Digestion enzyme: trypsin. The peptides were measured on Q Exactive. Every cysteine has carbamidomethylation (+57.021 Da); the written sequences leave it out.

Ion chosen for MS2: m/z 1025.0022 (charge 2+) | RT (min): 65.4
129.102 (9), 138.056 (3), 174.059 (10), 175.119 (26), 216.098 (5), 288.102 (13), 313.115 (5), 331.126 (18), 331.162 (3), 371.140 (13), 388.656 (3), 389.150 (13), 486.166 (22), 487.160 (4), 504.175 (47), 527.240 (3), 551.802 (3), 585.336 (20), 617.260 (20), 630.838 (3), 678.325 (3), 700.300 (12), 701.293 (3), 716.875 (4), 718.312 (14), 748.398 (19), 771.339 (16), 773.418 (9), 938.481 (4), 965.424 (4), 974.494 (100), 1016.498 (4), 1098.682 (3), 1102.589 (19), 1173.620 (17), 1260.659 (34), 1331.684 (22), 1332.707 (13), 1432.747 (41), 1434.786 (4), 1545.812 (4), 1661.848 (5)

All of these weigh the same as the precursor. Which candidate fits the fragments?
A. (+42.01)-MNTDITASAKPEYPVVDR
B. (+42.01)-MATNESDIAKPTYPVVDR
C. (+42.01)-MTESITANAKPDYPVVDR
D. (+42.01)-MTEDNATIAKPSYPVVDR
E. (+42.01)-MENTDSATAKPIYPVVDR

(+42.01)-MNTDITASAKPEYPVVDR, option A.

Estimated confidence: 99%
Peak annotations: 174.059 = b1 | 175.119 = y1 | 216.098 = internal NT | 288.102 = b2 | 313.115 = internal NTD-H2O | 331.126 = internal NTD | 331.162 = internal TASA | 371.140 = b3-H2O | 389.150 = b3 | 486.166 = b4-H2O | 504.175 = b4 | 551.802 = y9^2+ | 585.336 = y5 | 617.260 = b5 | 630.838 = y11^2+ | 700.300 = b6-H2O | 716.875 = y13^2+ | 718.312 = b6 | 748.398 = y6 | 771.339 = b7-H2O | 773.418 = y14^2+ | 938.481 = y17^2+ | 974.494 = y8 | 1016.498 = p-NH3^2+ | 1102.589 = y9 | 1173.620 = y10 | 1260.659 = y11 | 1331.684 = y12 | 1432.747 = y13 | 1545.812 = y14